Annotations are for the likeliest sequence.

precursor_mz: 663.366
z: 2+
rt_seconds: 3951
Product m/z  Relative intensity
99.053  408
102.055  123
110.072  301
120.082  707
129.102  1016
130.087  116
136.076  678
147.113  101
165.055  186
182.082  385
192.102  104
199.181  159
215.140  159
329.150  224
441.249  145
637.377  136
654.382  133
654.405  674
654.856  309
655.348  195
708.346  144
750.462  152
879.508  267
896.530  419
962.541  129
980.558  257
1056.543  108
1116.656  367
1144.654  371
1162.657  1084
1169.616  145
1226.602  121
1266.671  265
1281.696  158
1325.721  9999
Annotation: E immonium (102.06), F immonium (120.08), Y immonium (136.08), y1 (182.08), y2 (329.15), b5-NH3 (637.38), b5 (654.41), p-NH3^2 (654.86), b6-NH3 (750.46), b7-NH3 (879.51), b7 (896.53), b8-NH3 (980.56), y8 (1056.54), a9 (1116.66), b9 (1144.65), y9 (1169.62), p (1325.72)
Proposed peptide: RILRDIETFY
Assignment confidence: near certain
Theoretical neutral mass: 1324.7139 Da; Matched intensity: 76%; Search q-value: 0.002; Protein match: Eukaryotic initiation factor 4A-II (EIF4A2, Q14240); Taxon: Homo sapiens; Observed mass: 1324.717 Da; Order taken from the database: L3-D5, I6-E7

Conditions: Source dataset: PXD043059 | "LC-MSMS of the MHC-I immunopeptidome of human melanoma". The sample was taken from Homo sapiens. There was no protease digestion in this experiment. For these measurements the instrument was orbitrap.